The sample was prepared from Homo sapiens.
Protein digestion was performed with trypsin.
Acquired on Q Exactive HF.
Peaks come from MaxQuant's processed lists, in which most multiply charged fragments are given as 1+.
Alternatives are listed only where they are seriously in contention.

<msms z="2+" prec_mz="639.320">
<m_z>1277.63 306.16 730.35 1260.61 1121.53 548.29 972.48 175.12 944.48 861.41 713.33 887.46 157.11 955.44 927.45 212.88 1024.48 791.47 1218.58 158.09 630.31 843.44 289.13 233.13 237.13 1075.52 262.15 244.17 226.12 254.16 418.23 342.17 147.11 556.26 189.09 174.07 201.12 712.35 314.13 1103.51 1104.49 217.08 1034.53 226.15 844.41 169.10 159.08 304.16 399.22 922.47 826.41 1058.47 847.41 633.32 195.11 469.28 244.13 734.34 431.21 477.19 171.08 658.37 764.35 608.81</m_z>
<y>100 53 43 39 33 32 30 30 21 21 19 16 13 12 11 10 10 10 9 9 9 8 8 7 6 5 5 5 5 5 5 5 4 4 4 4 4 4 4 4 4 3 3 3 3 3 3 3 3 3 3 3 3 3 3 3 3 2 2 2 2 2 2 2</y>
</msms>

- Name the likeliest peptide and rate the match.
  RPYPTDLEMR
Posterior probability: 99%

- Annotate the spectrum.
  y1-H2O at 157.11; y1-NH3 at 158.09; y1 at 175.12; internal TD-CO at 189.09; internal TD at 217.08; b2-NH3 at 237.13; b2 at 254.16; y2-NH3 at 289.13; y2 at 306.16; internal PTD at 314.13; y7²⁺ at 431.21; y4 at 548.29; internal PTDLE at 556.26; precursor-H2O²⁺ at 630.31; b6-H2O at 712.35; b6-NH3 at 713.33; b6 at 730.35; b7-NH3 at 826.41; b7 at 843.44; y7 at 861.41; a8 at 944.48; b8 at 972.48; y8 at 1024.48; a9 at 1075.52; b9 at 1103.51; y9-NH3 at 1104.49; y9 at 1121.53; precursor at 1277.63

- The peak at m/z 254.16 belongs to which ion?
  m/z 254.16, ion b2, the first 2 residues (RP), charge 1+.

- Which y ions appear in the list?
  y1, y2, y4, y7, y8 and y9.

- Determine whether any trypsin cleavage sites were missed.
  Zero missed sites.

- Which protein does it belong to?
  Mediator of RNA polymerase II transcription subunit 4 (MED4, Q9NPJ6), residues 174 to 183.